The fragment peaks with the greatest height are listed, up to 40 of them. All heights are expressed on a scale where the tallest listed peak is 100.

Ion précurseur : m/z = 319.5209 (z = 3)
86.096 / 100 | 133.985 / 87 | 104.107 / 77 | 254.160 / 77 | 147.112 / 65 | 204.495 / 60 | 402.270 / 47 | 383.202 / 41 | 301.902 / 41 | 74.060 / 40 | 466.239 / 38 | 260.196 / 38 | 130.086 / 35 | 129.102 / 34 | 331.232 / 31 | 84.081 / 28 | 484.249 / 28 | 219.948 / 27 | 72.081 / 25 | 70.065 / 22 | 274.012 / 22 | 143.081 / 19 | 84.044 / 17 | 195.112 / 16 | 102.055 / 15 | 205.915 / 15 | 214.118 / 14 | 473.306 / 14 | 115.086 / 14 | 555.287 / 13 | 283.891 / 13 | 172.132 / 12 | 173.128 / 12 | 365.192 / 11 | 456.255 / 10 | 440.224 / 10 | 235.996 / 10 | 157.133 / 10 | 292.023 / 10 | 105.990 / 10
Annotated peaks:
y1	147.112
y1++	74.060
y2	260.196
y3	331.232
y4	402.270
y5	473.306
b2	254.160
b3	383.202
b4	484.249
b5	555.287
y1-H2O	129.102
y1-NH3	130.086
b3-H2O	365.192
b4-H2O	466.239
a4	456.255
int(AA-CO)	115.086
int(AA)	143.081
int(AAA)	214.118
immonium P	70.065
immonium E-H2O	84.044
immonium K-NH3	84.081
immonium L/I	86.096
immonium E	102.055
Peptide call: RPETAAALK
Posterior probability: 99%
Modified residues: none | Chemical formula: C41H73N13O13 | Precursor error: -4.4 ppm | Explained intensity: 62% | Bond coverage: 7 of 8

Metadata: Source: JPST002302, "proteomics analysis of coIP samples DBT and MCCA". Derived from Mus musculus. Experimental condition: treatment: anti-DBT antibody pull-down. The enzyme used for digestion was trypsin. MS2 spectra: HCD, acquired on Q Exactive.